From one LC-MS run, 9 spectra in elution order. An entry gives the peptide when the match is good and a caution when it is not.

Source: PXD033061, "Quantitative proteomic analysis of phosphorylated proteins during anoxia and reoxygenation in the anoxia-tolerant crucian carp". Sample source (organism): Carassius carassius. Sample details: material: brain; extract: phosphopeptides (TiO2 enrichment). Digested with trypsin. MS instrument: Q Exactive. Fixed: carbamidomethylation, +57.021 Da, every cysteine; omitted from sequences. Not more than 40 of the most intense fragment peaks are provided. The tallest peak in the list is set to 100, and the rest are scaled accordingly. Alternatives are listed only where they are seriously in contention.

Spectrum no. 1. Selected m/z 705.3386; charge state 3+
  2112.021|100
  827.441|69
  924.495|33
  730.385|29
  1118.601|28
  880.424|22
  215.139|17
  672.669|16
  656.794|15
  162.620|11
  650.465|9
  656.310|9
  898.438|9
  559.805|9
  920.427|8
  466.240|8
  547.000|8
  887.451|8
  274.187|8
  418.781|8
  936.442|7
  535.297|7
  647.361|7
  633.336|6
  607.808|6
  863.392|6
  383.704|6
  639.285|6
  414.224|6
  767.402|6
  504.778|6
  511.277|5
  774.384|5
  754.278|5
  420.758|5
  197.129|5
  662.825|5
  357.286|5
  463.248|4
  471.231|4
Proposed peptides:
1. EIGQGSRST(ph)PPPPPPPTYR	possible
2. EIGQGS(ph)RSTPPPPPPPTYR	unlikely
3. EIGQGSRS(ph)TPPPPPPPTYR	unlikely
Marked peaks, taking the likeliest candidate: a2+ 215.14, y7++ 414.22, y9++ 511.28, y10++ 559.81, y5+ 633.34, y6+ 730.39, y7+ 827.44, y17-H3PO4++ 887.45, b9-H3PO4+ 898.44, y8+ 924.50, y17++ 936.44, y10+ 1118.60

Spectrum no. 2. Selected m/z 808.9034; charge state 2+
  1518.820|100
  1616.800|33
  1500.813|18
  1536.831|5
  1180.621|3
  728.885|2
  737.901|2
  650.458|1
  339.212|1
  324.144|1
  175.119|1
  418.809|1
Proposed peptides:
1. RLS(ph)TTSLTSSQSLR	possible
Marked peaks: y1+ 175.12, b3-H3PO4+ 339.21, y11+ 1180.62, p+ 1616.80

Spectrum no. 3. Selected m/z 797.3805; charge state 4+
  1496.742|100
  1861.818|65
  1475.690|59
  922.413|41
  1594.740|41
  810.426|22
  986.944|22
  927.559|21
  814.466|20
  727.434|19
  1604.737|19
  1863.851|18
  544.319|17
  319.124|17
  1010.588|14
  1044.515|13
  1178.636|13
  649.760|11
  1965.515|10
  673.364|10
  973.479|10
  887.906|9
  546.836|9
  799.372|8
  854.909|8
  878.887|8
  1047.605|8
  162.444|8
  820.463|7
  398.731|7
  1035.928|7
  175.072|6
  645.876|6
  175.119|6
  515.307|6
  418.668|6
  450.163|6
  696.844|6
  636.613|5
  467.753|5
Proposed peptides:
1. STSKPLISITAQSS(ph)TESTQDAYHEGQLAR	possible
2. STSKPLISITAQS(ph)STESTQDAYHEGQLAR	unlikely
3. STSKPLISITAQSST(ph)ESTQDAYHEGQLAR	unlikely
4. STSKPLISITAQSSTES(ph)TQDAYHEGQLAR	unlikely
Marked peaks, taking the likeliest candidate: y1+ 175.12, b8-H2O++ 398.73, y5+ 544.32, y6+ 673.36, b7+ 727.43, y7+ 810.43, b8+ 814.47, y16-H3PO4++ 887.91, b9+ 927.56, y8+ 973.48, b10-H2O+ 1010.59, y18-NH3++ 1035.93, y9+ 1044.52, y13+ 1475.69, y14+ 1604.74, y17-H3PO4+ 1861.82

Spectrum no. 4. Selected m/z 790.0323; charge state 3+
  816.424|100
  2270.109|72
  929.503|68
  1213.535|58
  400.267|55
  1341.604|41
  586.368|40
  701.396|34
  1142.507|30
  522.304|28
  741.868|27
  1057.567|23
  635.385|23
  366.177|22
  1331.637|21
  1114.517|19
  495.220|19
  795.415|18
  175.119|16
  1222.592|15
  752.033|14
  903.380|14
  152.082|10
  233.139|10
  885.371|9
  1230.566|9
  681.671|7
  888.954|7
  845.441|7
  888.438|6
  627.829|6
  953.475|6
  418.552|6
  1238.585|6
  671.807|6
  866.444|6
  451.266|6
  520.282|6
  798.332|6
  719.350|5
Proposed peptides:
1. DLHESSFSLS(ph)GAQIDDSVPKR	probable
Marked peaks: y1+ 175.12, b3+ 366.18, y3+ 400.27, b4+ 495.22, y9-H2O++ 520.28, y5+ 586.37, y12-H3PO4++ 627.83, y6+ 701.40, b7-H2O+ 798.33, y7+ 816.42, b8-H2O+ 885.37, y17-H3PO4++ 888.44, b8+ 903.38, y8+ 929.50, y9+ 1057.57, b11-H3PO4+ 1142.51, b12-H3PO4+ 1213.54, b13-H3PO4+ 1341.60
Probably mixed in: NSKPVHTTILNPHIHLIGEDAACIAYIR [z=4] - y3+ 451.27, y4+ 522.30, y5+ 635.39, y6+ 795.42, y11+ 1238.59

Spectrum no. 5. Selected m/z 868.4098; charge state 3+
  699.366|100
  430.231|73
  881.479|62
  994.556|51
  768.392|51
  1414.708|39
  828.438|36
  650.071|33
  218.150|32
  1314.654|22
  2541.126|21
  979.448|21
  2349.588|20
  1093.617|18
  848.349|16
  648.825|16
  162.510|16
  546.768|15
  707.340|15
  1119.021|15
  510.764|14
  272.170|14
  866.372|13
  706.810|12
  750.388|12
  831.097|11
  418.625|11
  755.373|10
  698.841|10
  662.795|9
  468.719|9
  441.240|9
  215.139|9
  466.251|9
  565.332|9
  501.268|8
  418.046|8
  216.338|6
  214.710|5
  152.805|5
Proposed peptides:
1. ELDKRAS(ph)GQAFEVILS(ph)PTAPDAK	probable
Marked peaks: a2+ 215.14, y2+ 218.15, y4+ 430.23, y9-H3PO4++ 441.24, y5+ 501.27, y10++ 546.77, y7+ 699.37, b12++ 706.81, y8-H3PO4+ 768.39, y8-H2O+ 848.35, y8+ 866.37, y9-H3PO4+ 881.48, y9+ 979.45, y10-H3PO4+ 994.56, y11-H3PO4+ 1093.62, b12-H3PO4+ 1314.65

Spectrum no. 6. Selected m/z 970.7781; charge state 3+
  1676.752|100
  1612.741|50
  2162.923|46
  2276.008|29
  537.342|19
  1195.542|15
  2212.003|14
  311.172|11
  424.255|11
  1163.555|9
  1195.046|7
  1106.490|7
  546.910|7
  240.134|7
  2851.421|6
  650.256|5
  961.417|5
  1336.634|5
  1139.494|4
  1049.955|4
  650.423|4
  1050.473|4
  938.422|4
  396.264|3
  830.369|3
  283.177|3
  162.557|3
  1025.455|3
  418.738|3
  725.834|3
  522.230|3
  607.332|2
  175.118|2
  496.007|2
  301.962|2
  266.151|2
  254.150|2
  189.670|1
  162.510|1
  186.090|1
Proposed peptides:
1. GIS(ph)ALLLNQEDPEGQM(ox)TVEEEEARR	probable
Marked peaks: y1+ 175.12, b3-H3PO4+ 240.13, y4++ 266.15, b4-H3PO4+ 311.17, b5-H3PO4+ 424.26, b5+ 522.23, b6-H3PO4+ 537.34, b7-H3PO4+ 650.42, y12++ 725.83, y14-NH3++ 830.37, y20++ 1195.05, y20++ M+1 1195.54, y14+ 1676.75, y18+ 2162.92, y19-CH4SO+ 2212.00, y19+ 2276.01

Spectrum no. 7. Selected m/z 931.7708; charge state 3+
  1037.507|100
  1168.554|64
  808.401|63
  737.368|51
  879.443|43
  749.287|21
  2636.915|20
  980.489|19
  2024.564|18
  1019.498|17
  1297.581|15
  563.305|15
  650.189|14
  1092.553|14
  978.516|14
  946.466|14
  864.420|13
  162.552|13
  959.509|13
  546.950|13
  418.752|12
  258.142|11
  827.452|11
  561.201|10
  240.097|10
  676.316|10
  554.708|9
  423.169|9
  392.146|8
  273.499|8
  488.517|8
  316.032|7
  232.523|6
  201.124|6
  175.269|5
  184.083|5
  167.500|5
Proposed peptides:
1. EKLCYVALDFEQEMGTAASSSSLEK	probable
Marked peaks: int. SL 201.12, b2+ 258.14, int. DFE 392.15, int. CYV 423.17, y5+ 563.31, b5-H2O+ 676.32, y7+ 737.37, y8+ 808.40, b7+ 864.42, y9+ 879.44, b8-H2O+ 959.51, y10+ 980.49, y11-H2O+ 1019.50, y11+ 1037.51, b9+ 1092.55, y12+ 1168.55, y13+ 1297.58

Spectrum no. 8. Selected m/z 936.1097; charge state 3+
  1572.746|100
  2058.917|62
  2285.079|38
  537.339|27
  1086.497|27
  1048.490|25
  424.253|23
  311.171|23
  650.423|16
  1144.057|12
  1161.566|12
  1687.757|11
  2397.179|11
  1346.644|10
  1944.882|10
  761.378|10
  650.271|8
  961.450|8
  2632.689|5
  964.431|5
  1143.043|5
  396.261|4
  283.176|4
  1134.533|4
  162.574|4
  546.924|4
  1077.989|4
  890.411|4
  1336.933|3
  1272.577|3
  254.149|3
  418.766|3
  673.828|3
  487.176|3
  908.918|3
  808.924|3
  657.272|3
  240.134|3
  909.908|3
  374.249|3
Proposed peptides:
1. GIS(ph)ALLLNQEDPEGQLSAEEEEARK	confident
Marked peaks: b3-H3PO4+ 240.13, b4-H3PO4+ 311.17, y3+ 374.25, b5-H3PO4+ 424.25, int. NQED 487.18, b6-H3PO4+ 537.34, b7-H3PO4+ 650.42, y12++ 673.83, y6+ 761.38, y7+ 890.41, y16++ 908.92, y8+ 961.45, y17-NH3++ 964.43, y9+ 1048.49, y19-NH3++ 1077.99, y19++ 1086.50, y20-NH3++ 1134.53, y20++ 1143.04, y10+ 1161.57, y12+ 1346.64, y14+ 1572.75, y15+ 1687.76, y17+ 1944.88, y18+ 2058.92, y20+ 2285.08

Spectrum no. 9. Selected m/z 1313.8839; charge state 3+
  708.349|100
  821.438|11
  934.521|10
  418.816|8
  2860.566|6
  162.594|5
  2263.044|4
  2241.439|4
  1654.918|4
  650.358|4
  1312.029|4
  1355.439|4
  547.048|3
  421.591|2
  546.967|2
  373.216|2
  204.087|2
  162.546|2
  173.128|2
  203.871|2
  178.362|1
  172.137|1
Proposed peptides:
1. SIDDLPEWNFDGSSTYQSEGSNS(ph)DMYLIPSAMFR	unlikely
2. S(ph)IDDLPEWNFDGSSTYQSEGSNSDMYLIPSAMFR	unlikely
3. SIDDLPEWNFDGSSTYQSEGS(ph)NSDMYLIPSAMFR	unlikely
4. SIDDLPEWNFDGSSTYQS(ph)EGSNSDMYLIPSAMFR	unlikely
Marked peaks, taking the likeliest candidate: a2+ 173.13, y6+ 708.35, y7+ 821.44, y8+ 934.52